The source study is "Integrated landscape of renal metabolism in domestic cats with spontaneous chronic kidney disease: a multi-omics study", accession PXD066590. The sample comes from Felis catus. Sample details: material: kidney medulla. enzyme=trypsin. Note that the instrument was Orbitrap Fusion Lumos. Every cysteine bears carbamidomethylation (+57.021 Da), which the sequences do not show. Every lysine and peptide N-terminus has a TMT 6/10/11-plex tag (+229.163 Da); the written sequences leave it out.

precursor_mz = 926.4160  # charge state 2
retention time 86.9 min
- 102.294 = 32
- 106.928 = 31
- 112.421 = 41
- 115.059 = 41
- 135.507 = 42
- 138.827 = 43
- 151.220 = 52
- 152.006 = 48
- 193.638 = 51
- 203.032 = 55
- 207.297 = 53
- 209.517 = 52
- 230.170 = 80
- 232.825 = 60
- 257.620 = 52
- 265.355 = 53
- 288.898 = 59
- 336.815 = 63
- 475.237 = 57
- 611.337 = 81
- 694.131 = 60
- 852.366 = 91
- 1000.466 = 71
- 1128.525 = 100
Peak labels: 1128.525 -> b8, 852.366 -> y7, 611.337 -> b3, 230.170 -> whole tag, 1000.466 -> b6
Proposed peptide: AFYMEEGAPYCER (probable)
Theoretical neutral mass: 1850.8170 Da
Precursor mass error: +0.2 ppm
Intensity explained: 31%
Taxon: Felis catus
Precursor neutral mass: 1850.817 Da